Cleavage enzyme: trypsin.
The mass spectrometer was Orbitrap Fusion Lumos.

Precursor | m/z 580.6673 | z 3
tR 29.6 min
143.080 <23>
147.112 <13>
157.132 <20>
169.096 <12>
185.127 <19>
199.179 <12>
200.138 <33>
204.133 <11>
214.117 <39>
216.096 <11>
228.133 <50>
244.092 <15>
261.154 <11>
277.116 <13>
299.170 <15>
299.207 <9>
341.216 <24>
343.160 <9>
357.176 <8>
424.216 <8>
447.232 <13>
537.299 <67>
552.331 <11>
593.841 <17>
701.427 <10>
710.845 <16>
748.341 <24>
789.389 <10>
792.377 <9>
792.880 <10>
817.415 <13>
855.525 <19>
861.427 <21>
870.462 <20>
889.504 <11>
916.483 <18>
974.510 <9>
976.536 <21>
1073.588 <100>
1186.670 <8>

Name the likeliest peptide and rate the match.
1. AAAINIIPSSTGAAKAVGK (confidence 0.99)

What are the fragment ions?
- y12, 1073.59
- y12 2+, 537.30
- IN internal, 228.13
- b3, 214.12
- AK internal, 200.14
- INI internal, 341.22
- b2, 143.08
- y11, 976.54
- AI-CO internal, 157.13
- AI internal, 185.13
- y13 2+, 593.84
- AIN internal, 299.17
- y1, 147.11
- y2, 204.13
- y10, 889.50
- y8, 701.43
- KAV internal, 299.21
- b5-NH3, 424.22
- y13, 1186.67